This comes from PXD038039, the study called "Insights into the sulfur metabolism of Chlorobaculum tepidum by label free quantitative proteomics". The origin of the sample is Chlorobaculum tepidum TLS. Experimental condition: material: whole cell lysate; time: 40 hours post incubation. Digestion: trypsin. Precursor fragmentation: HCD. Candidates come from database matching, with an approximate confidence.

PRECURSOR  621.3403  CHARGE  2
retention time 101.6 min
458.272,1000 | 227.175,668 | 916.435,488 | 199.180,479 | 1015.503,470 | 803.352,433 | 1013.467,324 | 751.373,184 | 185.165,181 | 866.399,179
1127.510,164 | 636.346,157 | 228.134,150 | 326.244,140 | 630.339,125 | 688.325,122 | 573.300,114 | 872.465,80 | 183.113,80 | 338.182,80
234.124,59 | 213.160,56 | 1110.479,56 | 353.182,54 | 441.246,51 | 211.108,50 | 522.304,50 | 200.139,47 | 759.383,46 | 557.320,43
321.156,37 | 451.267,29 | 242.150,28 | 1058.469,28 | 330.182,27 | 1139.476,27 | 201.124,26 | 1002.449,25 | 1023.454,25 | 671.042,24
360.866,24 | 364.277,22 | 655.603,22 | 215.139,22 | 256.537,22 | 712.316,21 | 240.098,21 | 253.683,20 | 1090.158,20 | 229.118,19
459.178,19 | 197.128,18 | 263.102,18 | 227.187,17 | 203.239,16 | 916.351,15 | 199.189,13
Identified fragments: internal-LV-28 at 185.165; a2 at 199.180; internal-ID-28 at 201.124; internal-LV at 213.160; b2 at 227.175; internal-ID at 229.118; b3 at 326.244; y4-17 at 441.246; y4 at 458.272; y5 at 573.300; y6 at 688.325; y7 at 803.352; y8 at 916.435; y9 at 1015.503
Peptide: ILVIDDDPSVR
Conf.: confident, 99%
PTMs: none
Calculated monoisotopic mass: 1240.6663 Da
Mass error: -0.2 ppm
Explained intensity: 63%
Backbone bonds with an ion: 6 of 10
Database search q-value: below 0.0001
Protein match: Response regulator (CT2061, H2VFJ0)
Location: 3-13
Species: Chlorobaculum tepidum
Precursor neutral mass: 1240.666 Da
Probable co-eluting peptide: INFDDNALYR, 2+, precursor 620.80. Ions: b2 at 228.134; y2 at 338.182; y3 at 451.267; y4 at 522.304; y5 at 636.346; y6 at 751.373; y7 at 866.399; y8 at 1013.467; y9 at 1127.510